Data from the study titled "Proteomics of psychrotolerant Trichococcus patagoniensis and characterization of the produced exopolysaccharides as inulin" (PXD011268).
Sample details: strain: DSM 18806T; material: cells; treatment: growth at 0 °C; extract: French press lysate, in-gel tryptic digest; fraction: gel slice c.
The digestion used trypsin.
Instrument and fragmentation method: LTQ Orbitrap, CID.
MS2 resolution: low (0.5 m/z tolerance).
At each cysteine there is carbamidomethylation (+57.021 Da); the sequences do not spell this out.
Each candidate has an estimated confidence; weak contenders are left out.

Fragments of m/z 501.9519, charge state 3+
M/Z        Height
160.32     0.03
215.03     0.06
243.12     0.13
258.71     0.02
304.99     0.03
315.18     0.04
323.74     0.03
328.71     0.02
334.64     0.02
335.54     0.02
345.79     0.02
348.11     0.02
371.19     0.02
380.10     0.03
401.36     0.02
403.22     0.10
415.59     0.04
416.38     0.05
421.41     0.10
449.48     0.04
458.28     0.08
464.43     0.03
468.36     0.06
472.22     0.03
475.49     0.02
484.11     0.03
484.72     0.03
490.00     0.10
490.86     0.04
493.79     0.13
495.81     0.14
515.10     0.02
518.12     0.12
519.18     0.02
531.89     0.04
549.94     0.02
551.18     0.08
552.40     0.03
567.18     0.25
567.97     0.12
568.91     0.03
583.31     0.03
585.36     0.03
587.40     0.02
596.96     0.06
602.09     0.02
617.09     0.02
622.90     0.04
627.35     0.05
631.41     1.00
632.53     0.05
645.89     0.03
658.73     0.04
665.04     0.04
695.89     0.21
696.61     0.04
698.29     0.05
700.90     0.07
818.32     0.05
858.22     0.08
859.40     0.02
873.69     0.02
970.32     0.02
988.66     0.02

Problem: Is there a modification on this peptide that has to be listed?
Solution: No modification to report.

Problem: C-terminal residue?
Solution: Arginine (R)

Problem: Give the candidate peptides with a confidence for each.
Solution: LEKFLGGIKDMPR
Probability: 99%
Close rivals: none

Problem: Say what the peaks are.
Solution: 215.03 a2 | 243.12 b2 | 371.19 b3 | 403.22 y3 | 421.41 y11^3+ or b8-17^2+ | 493.79 y9^2+ or b9^2+ | 495.81 p-18^3+ | 518.12 y4 or b4 | 567.18 y10^2+ | 631.41 b5 or y11^2+ | 695.89 y12^2+ | 858.22 b8 | 859.40 b8 M+1

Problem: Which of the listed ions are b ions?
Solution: b2, b3 and b8.